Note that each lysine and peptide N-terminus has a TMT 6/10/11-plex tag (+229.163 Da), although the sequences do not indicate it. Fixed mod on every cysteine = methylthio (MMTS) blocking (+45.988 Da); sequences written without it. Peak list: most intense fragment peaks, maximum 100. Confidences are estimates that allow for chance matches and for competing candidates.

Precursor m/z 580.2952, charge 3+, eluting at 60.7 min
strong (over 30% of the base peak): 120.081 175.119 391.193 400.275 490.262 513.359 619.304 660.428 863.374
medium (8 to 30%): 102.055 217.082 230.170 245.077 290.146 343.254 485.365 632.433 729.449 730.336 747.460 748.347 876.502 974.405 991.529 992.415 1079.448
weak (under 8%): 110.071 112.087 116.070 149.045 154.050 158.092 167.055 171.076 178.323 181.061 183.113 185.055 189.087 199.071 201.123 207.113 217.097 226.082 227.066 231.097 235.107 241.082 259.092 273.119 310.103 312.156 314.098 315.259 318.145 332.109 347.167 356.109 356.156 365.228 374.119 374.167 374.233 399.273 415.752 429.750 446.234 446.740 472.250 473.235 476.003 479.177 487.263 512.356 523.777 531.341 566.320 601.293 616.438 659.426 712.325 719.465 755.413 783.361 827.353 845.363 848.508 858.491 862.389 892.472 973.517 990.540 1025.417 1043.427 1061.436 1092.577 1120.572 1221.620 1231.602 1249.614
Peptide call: IGIFSEN[Deamidated]EEVTDR
Confidence: 0.99
Elemental formula: C72[13C]4H120N17[15N]O28
Theoretical neutral mass: 1737.8624 Da
Mass error: +0.8 ppm
Matched intensity: 91%
Bonds covered: 12 of 12
Precursor neutral mass: 1737.864 Da
Labelled peaks: y1 175.119, y2 290.146, y3 391.193, y4 490.262, y5 619.304, y6 748.347, y7 863.374, y8 992.415, y9 1079.448, b1 343.254, b2 400.275, b3 513.359, b4 660.428, b5 747.460, b6 876.502, b7 991.529, b8 1120.572, b9 1249.614, y1-NH3 158.092, y2-NH3 273.119, y3-NH3 374.167, y4-H2O 472.250, y4-NH3 473.235, y5-H2O 601.293, y6-H2O 730.336, y7-H2O 845.363, y8-H2O 974.405, y9-H2O 1061.436, b5-H2O 729.449, b6-H2O 858.491, b7-H2O 973.517, b9-H2O 1231.602, a1 315.259, a3 485.365, a4 632.433, a5 719.465, a6 848.508, a8 1092.577, a9 1221.620, internal VT-H2O 183.113, internal SE-CO 189.087, internal SE-H2O 199.071, internal VT 201.123, internal FS-CO 207.113, internal SE 217.082, internal FS-H2O 217.097, internal EN[Deamidated]-H2O 227.066, internal EE-CO 231.097, internal FS 235.107, internal EE-H2O 241.082, internal EN[Deamidated] 245.077, internal EE 259.092, internal SEN[Deamidated]-H2O 314.098, internal SEN[Deamidated] 332.109, internal EN[Deamidated]E-H2O 356.109, internal EN[Deamidated]E 374.119, internal FSEN[Deamidated] 479.177, imm. E 102.055, imm. R-NH3 112.087, imm. F 120.081, cleaved tag 230.170

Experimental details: Organism of origin: Mus musculus. Proteolysis was carried out with trypsin. Run on Orbitrap Fusion Lumos.